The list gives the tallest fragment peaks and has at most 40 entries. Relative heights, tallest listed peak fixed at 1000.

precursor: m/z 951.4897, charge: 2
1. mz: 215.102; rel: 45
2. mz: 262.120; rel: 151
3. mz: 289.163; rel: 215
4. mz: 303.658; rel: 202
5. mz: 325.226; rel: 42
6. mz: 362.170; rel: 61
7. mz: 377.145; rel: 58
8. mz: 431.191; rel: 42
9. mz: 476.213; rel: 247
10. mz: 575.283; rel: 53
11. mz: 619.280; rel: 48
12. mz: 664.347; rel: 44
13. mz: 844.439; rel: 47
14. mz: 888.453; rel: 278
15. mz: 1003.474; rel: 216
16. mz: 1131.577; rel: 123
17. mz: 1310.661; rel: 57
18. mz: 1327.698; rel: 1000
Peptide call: VDFNVPVKDGVITNDNR
How sure: 99%
PTMs: none
Share of listed intensity explained: 92%
Cleavages seen: 9 of 16
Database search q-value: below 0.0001
From protein: Phosphoglycerate kinase (pgk, Q8DVV2)
Position in protein: 20-36
Precursor neutral mass: 1900.965 Da
Stretches of unproven order: V1-D2, P6-V7, G10-I12, T13-D15, N16-R17
Peak annotations:
215.102	b2
262.120	FN internal
289.163	y2
325.226	PVK internal
362.170	b3
377.145	DFN internal
476.213	b4
575.283	b5
619.280	y5
664.347	y12++
844.439	y15++
888.453	y8
1003.474	y9
1131.577	y10
1310.661	y12-NH3
1327.698	y12

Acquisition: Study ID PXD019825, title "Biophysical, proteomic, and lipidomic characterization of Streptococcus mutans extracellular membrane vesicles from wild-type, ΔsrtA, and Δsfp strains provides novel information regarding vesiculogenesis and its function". The sample was prepared from Streptococcus mutans serotype C. Recorded for this sample: material: cytoplasmic membrane; medium: Terleckyj defined medium; genotype: wild type. Digestion was done with trypsin. Instrument: Q Exactive HF.